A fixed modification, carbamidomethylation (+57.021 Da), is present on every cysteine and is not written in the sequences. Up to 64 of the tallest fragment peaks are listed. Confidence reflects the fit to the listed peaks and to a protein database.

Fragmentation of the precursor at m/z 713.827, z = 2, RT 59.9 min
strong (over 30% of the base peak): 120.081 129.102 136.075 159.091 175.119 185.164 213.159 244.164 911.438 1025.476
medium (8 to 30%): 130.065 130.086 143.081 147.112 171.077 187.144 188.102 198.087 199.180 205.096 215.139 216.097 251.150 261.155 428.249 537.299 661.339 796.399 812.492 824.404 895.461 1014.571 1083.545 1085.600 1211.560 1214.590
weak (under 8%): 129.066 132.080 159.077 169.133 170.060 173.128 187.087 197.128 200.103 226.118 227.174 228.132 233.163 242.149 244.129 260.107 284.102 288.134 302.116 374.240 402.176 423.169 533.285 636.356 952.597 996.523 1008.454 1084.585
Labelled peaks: 159.091 [W immonium]; 1025.476 [y8]; 136.075 [Y immonium]; 175.119 [y1]; 911.438 [y7]; 188.102 [a2]; 216.097 [b2]; 1211.560 [y9]; 824.404 [y6]; 661.339 [y5]; 198.087 [b2-H2O]; 533.285 [y4]; 1008.454 [y8-NH3]; 402.176 [b3]
Best candidate: NTWNSYQNMLR
Assignment confidence: secure
Mods: none
Formula: C61H91N19O19S
Matched intensity: 33%
Cleavages seen: 7 of 10
Protein: Putative phospholipase B-like 2 (Plbd2, Q3TCN2)
Protein positions: 267-277
Observed mass: 1425.639 Da
Specificity: one end was not made by the enzyme

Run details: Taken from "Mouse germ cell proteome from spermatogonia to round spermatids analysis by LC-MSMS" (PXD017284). This sample is of Mus musculus origin. Sample details: material: male germ cells; fraction: fraction 5. The proteins had been digested by trypsin. Acquisition details: instrument Q Exactive HF, fragmentation HCD.